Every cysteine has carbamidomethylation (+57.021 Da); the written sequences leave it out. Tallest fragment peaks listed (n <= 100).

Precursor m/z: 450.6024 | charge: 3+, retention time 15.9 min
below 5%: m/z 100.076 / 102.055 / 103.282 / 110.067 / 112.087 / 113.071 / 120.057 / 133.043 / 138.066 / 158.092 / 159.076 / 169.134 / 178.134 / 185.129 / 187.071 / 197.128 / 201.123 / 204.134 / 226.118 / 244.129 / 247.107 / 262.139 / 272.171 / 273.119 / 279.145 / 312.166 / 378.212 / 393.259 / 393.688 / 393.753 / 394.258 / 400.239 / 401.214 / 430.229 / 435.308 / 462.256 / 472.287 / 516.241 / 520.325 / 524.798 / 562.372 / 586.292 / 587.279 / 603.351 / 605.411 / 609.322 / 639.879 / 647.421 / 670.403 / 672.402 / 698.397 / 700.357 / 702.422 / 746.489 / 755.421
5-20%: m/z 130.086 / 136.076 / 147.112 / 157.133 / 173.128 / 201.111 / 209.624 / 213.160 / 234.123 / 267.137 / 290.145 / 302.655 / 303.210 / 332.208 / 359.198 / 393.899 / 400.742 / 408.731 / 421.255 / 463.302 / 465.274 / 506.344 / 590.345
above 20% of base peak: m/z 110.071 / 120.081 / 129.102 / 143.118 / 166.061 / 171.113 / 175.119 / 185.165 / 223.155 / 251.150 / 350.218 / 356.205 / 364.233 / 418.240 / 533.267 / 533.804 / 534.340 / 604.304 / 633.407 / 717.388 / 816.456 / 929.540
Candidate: AVIHLVIADKDR (99%)
PTMs: none; Monoisotopic mass: 1348.7827 Da; Precursor mass error: +2.0 ppm; Explained intensity: 80%; Cleavages seen: 11 of 11; Protein match: TadZ-like receiver domain-containing protein (Cthe_1340, A3DF43); Position in protein: 2-13; Organism: Acetivibrio thermocellus
Peak labels: 175.119 [y1] | 290.145 [y2] | 418.240 [y3] | 209.624 [y3++] | 533.267 [y4] | 267.137 [y4++] | 604.304 [y5] | 302.655 [y5++] | 717.388 [y6] | 359.198 [y6++] | 816.456 [y7] | 408.731 [y7++] | 929.540 [y8] | 465.274 [y8++] | 533.804 [y9++] | 356.205 [y9+++] | 590.345 [y10++] | 393.899 [y10+++] | 639.879 [y11++] | 171.113 [b2] | 421.255 [b4] | 534.340 [b5] | 633.407 [b6] | 746.489 [b7] | 158.092 [y1-NH3] | 273.119 [y2-NH3] | 401.214 [y3-NH3] | 201.111 [y3-NH3++] | 516.241 [y4-NH3] | 586.292 [y5-H2O] | 587.279 [y5-NH3] | 700.357 [y6-NH3] | 524.798 [y9-H2O++] | 143.118 [a2] | 393.259 [a4] | 506.344 [a5] | 605.411 [a6] | 157.133 [int IA-CO] | 159.076 [int AD-CO] | 185.129 [int IA] | 185.165 [int VI-CO] | 187.071 [int AD] | 213.160 [int VI] | 223.155 [int IH-CO] | 244.129 [int DK] | 251.150 [int IH] | 350.218 [int VIH] | 364.233 [int IHL] | 463.302 [int VIHL] | 110.071 [H immonium] | 112.087 [R-NH3 immonium]

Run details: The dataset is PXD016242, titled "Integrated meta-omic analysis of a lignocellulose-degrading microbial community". Conditions of this sample: organism: SEM1b microbial consortium (Ruminiclostridium thermocellum, Coprothermobacter proteolyticus, Methanothermobacter thermautotrophicus and others); material: cells from culture; medium: spruce cellulose medium; time: 13 h. Proteins were cut into peptides with trypsin. Instrument = Q Exactive; fragmentation = HCD.